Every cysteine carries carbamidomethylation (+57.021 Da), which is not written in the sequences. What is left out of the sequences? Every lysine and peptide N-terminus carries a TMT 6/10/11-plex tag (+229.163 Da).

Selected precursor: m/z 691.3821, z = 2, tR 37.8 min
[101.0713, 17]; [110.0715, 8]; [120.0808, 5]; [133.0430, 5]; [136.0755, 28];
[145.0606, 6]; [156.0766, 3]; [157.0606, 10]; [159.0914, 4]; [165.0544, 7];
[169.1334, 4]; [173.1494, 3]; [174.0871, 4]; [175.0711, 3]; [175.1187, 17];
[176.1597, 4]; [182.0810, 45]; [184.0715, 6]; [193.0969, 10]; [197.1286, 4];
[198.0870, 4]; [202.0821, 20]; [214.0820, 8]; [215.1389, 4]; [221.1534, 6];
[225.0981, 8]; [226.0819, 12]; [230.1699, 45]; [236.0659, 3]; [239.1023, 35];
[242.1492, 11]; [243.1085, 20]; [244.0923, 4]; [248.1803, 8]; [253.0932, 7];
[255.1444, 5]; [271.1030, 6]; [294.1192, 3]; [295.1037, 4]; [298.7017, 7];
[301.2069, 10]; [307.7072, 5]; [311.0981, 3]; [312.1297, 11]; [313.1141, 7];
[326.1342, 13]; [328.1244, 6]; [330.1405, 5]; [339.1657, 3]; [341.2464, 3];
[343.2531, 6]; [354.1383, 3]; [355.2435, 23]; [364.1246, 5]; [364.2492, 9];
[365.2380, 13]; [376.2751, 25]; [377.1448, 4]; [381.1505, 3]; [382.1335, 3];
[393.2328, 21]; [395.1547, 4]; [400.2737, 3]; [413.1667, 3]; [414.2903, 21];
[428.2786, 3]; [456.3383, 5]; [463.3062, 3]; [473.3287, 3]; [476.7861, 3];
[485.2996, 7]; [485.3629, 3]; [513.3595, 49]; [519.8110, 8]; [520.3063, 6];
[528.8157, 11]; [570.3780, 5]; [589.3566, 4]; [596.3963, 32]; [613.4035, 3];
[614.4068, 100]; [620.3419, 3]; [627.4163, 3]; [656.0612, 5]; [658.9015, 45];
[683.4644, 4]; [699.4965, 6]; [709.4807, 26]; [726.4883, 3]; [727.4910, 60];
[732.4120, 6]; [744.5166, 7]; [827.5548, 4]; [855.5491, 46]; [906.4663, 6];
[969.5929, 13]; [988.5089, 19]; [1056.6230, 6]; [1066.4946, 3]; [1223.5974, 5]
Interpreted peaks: imm(Q) = 101.0713 | imm(Y) = 136.0755 | internal SG = 145.0606 | internal SS-H2O = 157.0606 | internal NS-CO = 174.0871 | internal SS = 175.0711 | y1 = 182.0810 | internal NS-H2O = 184.0715 | internal TI-H2O = 197.1286 | internal NS = 202.0821 | internal TI = 215.1389 | intact tag = 230.1699 | y2 = 239.1023 | internal IQ = 242.1492 | internal QN = 243.1085 | b1 = 301.2069 | internal QNS-H2O = 312.1297 | y3 = 326.1342 | internal QNS = 330.1405 | y4-H2O = 395.1547 | y4 = 413.1667 | b2 = 414.2903 | a3 = 485.3629 | b3 = 513.3595 | b4-H2O = 596.3963 | b4 = 614.4068 | a5 = 699.4965 | b5-H2O = 709.4807 | b5 = 727.4910 | a6 = 827.5548 | b6 = 855.5491 | b7 = 969.5929 | b8 = 1056.6230
Best match: ALVTIQNSSGY (secure)
Modified residues: only the fixed ones | Theoretical neutral mass: 1380.7452 Da | Backbone bonds with an ion: 10 of 10 | Protein: Chemotaxis protein CheA (E8L03_05850, A0ABX6ND03) | Observed mass: 1380.750 Da | Residues whose order the peaks leave open: none

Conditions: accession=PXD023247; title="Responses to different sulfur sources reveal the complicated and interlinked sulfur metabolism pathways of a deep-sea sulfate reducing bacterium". Sampled organism(s): Oceanidesulfovibrio marinus. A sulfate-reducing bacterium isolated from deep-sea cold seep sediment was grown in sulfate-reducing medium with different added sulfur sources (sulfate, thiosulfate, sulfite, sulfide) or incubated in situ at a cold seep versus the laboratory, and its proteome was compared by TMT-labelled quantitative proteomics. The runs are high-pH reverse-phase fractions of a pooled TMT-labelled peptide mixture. Conditions of this sample: run type: fraction series; strain: CS1; material: cells. Proteins were cut into peptides with trypsin. Spectra were recorded on Q Exactive Plus using HCD fragmentation.